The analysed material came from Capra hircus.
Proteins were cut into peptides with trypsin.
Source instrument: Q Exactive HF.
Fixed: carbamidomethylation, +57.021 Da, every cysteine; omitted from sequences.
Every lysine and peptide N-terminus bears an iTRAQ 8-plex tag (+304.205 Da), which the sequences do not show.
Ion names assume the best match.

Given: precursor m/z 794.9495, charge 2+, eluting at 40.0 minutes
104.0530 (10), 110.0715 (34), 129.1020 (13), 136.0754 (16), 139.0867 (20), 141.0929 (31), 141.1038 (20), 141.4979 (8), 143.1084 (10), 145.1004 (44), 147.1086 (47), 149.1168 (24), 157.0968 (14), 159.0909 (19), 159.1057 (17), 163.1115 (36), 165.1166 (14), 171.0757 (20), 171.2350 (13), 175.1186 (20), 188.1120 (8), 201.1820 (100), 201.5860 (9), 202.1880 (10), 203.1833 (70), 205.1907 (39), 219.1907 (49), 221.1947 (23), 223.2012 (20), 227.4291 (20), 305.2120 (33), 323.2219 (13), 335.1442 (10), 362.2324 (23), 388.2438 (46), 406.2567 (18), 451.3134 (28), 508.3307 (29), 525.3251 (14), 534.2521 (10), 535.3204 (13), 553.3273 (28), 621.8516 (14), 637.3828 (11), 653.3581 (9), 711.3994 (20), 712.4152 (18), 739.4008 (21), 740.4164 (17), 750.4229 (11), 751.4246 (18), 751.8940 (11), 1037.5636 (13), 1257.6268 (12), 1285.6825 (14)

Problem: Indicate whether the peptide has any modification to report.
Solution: No, nothing to report.

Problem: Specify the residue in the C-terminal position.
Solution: Lysine, symbol K.

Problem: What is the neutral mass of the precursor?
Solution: 1587.884 Da, the result of (m/z minus 1.00728) times 2.

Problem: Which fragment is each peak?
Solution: y1 +K = 451.3134, y2 +G = 508.3307, y3 +E = 637.3828, y4 +N = 751.4246, b1 +T = 406.2567, b2 +F = 553.3273, b3 +W = 739.4008, b2-H2O = 535.3204, a2 = 525.3251, a3 = 711.3994, immonium W = 159.0909, whole tag = 305.2120

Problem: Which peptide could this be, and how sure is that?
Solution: {"TFWVNEGK": 0.99}

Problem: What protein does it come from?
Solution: Obscurin-like protein 1 (OBSL1, A0A452FHZ1), residues 252 to 259; number of other genes with the same peptide: 1.

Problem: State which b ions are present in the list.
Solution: b1, b2 and b3.

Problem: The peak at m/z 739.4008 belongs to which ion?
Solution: The signal at m/z 739.4008 is annotated b3: the first 3 residues (TFW), charge 1+.

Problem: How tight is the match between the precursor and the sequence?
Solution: Error in ppm: -1.6 (calculated m/z 794.9508).